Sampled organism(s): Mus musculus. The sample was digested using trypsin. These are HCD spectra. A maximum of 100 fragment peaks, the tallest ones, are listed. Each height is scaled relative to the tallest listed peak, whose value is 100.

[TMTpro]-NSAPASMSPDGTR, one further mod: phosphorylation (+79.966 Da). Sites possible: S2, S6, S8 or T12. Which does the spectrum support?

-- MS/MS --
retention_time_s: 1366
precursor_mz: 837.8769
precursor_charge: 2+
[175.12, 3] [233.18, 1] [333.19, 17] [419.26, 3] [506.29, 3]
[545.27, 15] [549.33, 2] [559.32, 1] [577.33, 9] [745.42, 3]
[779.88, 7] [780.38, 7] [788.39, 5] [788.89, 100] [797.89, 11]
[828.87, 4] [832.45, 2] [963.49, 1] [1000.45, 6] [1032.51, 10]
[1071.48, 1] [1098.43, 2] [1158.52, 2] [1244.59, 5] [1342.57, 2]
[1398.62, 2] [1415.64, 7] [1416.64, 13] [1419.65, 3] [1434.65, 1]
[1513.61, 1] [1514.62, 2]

Position of the modification: S8. Written out: [TMTpro]-NSAPASMS[Phospho]PDGTR. What is seen for b6 at 832.45 and b7 at 963.49 fits S8 and does not fit S6. On the basis of y3 at 333.19, y5 at 545.27 and b10 at 1342.57, the site that fits is S8, not T12. The evidence from b2 at 506.29, b3 at 577.33 and b5 at 745.42 fits S8 and not S2.

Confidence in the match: firm
Fragment ions: 175.12 (y1); 333.19 (y3); 419.26 (b1); 506.29 (b2); 545.27 (y5); 549.33 (a3); 559.32 (b3-H2O); 577.33 (b3); 745.42 (b5); 788.89 (precursor-H3PO4^2); 828.87 (precursor-H2O^2); 832.45 (b6); 963.49 (b7); 1000.45 (y10-H3PO4); 1032.51 (b8-H3PO4); 1071.48 (y11-H3PO4); 1098.43 (y10); 1158.52 (y12-H3PO4); 1244.59 (b10-H3PO4); 1342.57 (b10)